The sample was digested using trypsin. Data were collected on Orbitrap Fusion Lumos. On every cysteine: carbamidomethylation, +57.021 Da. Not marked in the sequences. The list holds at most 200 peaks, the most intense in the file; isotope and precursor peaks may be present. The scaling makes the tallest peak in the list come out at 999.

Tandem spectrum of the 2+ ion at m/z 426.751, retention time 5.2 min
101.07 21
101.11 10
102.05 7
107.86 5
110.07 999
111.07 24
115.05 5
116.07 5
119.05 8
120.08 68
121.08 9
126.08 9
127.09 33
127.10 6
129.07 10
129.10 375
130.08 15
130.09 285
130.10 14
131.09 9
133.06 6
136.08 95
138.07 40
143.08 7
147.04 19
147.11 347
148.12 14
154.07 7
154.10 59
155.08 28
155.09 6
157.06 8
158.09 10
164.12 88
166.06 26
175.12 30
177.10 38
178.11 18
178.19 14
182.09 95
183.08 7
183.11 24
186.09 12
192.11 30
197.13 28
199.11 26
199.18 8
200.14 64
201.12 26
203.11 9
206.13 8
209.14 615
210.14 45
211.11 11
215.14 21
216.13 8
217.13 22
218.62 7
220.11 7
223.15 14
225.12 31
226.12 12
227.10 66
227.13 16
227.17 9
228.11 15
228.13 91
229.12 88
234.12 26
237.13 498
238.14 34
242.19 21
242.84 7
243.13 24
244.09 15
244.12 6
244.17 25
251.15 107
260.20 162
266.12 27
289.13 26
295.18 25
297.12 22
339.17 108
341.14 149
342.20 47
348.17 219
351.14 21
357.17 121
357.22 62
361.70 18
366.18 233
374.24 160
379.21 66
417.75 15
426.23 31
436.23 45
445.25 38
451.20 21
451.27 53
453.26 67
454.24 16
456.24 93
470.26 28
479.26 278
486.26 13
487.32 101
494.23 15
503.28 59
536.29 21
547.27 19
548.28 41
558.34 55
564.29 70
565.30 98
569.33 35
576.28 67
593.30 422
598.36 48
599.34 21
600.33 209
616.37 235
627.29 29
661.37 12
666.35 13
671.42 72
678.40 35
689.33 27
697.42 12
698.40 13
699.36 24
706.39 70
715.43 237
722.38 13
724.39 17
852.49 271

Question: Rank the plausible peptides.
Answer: HVELNLK (secure)

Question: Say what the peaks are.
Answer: 110.07 imm H; 209.14 a2; 237.13 b2; 593.30 b5; 129.10 y1-H2O; 147.11 y1; 130.09 y1-NH3; 479.26 b4; 852.49 parent; 715.43 y6; 616.37 y5; 366.18 b3; 348.17 b3-H2O; 260.20 y2; 374.24 y3; 487.32 y4; 456.24 int(VELN); 228.13 int(LN); 229.12 int(VE); 706.39 b6; 576.28 b5-NH3; 200.14 int(LN-CO); 451.27 a4; 598.36 y5-H2O; 342.20 int(VEL); 210.14 a2 isotope; 238.14 b2 isotope; 225.12 int(EL-H2O); 470.26 int(ELNL); 201.12 int(VE-CO); 244.17 y4++; 111.07 imm H isotope; 243.13 int(EL); 242.19 y2-H2O; 599.34 y5-NH3; 215.14 int(EL-CO); 417.75 parent-H2O++; 148.12 y1 isotope; 130.10 y1-H2O isotope; 697.42 y6-H2O; 211.11 int(VE-H2O); 101.11 imm K; 131.09 y1-NH3 isotope; 102.05 imm E

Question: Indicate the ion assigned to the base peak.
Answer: You are looking at imm H at m/z 110.07, which corresponds to the immonium ion of histidine.

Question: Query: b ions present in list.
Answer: b2, b3, b4, b5 and b6.

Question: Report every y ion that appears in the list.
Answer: y1, y2, y3, y4, y5 and y6.

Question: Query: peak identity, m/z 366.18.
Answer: The peak at m/z 366.18 is assigned to b3, which represents the first 3 residues (HVE), charge 1+.